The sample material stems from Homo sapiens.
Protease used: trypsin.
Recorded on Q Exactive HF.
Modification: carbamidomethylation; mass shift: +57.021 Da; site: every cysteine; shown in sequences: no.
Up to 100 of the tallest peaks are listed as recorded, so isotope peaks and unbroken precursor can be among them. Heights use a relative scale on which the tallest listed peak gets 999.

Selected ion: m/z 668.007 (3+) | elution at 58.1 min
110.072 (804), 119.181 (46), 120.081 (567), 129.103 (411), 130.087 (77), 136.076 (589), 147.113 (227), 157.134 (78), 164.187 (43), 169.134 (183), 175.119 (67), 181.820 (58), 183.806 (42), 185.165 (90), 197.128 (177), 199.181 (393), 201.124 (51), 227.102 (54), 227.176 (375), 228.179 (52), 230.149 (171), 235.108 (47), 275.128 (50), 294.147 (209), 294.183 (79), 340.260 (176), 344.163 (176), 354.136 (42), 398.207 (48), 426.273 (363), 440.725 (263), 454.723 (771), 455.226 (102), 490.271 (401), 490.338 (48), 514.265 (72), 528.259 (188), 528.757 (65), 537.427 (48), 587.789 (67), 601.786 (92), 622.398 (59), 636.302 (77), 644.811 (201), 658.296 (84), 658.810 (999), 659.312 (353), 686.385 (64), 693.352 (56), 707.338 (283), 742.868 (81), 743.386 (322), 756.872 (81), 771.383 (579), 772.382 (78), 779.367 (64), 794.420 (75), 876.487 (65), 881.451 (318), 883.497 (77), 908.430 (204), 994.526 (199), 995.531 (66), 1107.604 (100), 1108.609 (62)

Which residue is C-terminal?
K, that is, lysine.

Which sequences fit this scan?
1) (pyro)-QDRFAGLHFFNPVPVM(ox)K [0.99]

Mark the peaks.
110.072: H immonium, 120.081: F immonium, 129.103: y1-H2O, 130.087: y1-NH3, 147.113: y1, 169.134: internal PV-CO, 197.128: internal PV, 230.149: y2-CH4SO, 294.147: y2, 294.183: internal PVP, 344.163: internal PVM(ox), 426.273: y4-CH4SO, 454.723: b8(2+), 455.226: b8(2+) isotope, 490.271: y4, 528.259: b9(2+), 528.757: b9(2+) isotope, 601.786: b10(2+), 658.296: b6, 658.810: b11(2+), 659.312: b11(2+) isotope, 686.385: y6, 707.338: b12(2+), 743.386: a7, 756.872: b13(2+), 771.383: b7, 772.382: b7 isotope, 883.497: y8-CH4SO, 908.430: b8

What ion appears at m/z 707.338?
Assignment for m/z 707.338: b12(2+), i.e. the first 12 residues (QDRFAGLHFFNP), charge 2+.

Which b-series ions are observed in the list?
b6, b7, b8, b9, b10, b11, b12 and b13.

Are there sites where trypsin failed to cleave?
1, after R3.